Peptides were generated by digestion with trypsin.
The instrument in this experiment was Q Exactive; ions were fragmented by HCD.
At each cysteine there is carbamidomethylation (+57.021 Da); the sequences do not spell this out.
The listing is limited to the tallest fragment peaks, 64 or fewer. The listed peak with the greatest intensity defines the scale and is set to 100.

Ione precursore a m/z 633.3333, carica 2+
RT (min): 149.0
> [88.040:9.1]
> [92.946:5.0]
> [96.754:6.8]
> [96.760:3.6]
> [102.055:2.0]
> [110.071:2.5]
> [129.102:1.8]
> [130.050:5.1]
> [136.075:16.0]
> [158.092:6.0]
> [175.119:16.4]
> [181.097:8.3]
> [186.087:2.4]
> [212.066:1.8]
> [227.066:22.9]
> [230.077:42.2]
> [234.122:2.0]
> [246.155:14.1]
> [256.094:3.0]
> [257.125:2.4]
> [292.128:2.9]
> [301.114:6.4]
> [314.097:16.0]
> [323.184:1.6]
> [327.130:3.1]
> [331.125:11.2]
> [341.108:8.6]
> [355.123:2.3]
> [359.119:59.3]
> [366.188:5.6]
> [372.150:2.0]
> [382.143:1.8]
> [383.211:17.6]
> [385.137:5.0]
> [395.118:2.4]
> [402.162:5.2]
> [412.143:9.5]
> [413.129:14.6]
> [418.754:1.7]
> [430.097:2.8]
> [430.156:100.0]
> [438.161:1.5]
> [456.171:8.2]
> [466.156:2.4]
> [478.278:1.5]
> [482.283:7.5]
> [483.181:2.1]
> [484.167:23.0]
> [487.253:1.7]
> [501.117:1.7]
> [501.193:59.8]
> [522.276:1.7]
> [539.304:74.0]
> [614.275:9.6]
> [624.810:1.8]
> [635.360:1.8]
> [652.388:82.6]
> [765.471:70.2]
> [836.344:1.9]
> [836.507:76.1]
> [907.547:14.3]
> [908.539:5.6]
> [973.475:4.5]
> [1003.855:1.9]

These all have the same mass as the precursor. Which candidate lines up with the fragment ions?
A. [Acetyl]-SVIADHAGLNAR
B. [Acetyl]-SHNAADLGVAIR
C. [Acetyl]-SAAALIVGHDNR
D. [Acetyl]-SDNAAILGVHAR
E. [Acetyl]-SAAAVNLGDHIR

The answer is D. Counting the matched b and y ions gives 3 for A, 2 for B, 2 for C, 15 for D and 2 for E.

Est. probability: 0.99
Fragment annotation:
m/z 175.119: y(1)
m/z 246.155: y(2)
m/z 383.211: y(3)
m/z 482.283: y(4)
m/z 539.304: y(5)
m/z 652.388: y(6)
m/z 765.471: y(7)
m/z 836.507: y(8)
m/z 418.754: y(8)(2+)
m/z 907.547: y(9)
m/z 130.050: b(1)
m/z 359.119: b(3)
m/z 430.156: b(4)
m/z 501.193: b(5)
m/z 614.275: b(6)
m/z 158.092: y(1)-NH3
m/z 366.188: y(3)-NH3
m/z 522.276: y(5)-NH3
m/z 635.360: y(6)-NH3
m/z 227.066: b(2)-H2O
m/z 341.108: b(3)-H2O
m/z 412.143: b(4)-H2O
m/z 413.129: b(4)-NH3
m/z 483.181: b(5)-H2O
m/z 484.167: b(5)-NH3
m/z 102.055: a(1)
m/z 331.125: a(3)
m/z 402.162: a(4)
m/z 186.087: int NA
m/z 230.077: int DN
m/z 257.125: int NAA
m/z 301.114: int DNA
m/z 372.150: int DNAA
m/z 88.040: imm(D)
m/z 110.071: imm(H)